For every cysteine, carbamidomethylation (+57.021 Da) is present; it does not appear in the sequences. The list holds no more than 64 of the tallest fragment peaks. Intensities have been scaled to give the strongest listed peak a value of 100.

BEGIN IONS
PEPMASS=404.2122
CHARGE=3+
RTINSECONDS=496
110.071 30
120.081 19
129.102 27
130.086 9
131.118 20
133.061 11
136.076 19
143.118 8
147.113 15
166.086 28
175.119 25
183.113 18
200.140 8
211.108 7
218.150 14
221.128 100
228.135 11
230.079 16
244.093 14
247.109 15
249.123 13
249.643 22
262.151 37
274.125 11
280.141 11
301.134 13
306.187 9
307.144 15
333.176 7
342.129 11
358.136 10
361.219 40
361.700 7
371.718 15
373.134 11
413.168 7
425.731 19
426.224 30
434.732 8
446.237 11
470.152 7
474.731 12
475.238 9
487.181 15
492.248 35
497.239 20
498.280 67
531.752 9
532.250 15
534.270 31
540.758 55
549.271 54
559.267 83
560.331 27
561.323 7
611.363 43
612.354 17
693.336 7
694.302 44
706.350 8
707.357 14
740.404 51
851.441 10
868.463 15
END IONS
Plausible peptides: {"INDQEIHVSR": "99%"}
PTMs: none
Theoretical neutral mass: 1209.6102 Da
Explained intensity: 48%
Cleavages seen: 9 of 9
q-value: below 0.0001
Measured neutral mass: 1209.615 Da
Fragment matches: {"imm(H)": 110.071, "y1": 175.119, "a2": 200.140, "b2-17": 211.108, "b2": 228.135, "internal ND": 230.079, "internal DQ": 244.093, "y4^2+": 249.643, "y2": 262.151, "y5^2+": 306.187, "internal NDQ": 358.136, "y3": 361.219, "y6-18^2+": 361.700, "internal DQE": 373.134, "y7-18^2+": 425.731, "y7-17^2+": 426.224, "y7^2+": 434.732, "b8^2+": 475.238, "internal NDQE": 487.181, "y8^2+": 492.248, "y4": 498.280, "y9-17^2+": 540.758, "y9^2+": 549.271, "y5": 611.363, "y6": 740.404, "y7-17": 851.441, "y7": 868.463}

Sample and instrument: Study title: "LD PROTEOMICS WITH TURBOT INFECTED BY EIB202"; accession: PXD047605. Taxonomy: Scophthalmus maximus. The sample: material: liver lipid droplets; time: 48 hours post-injection; treatment: PBS injection (control). Cleaved with trypsin. Acquisition details: instrument Q Exactive HF, fragmentation HCD.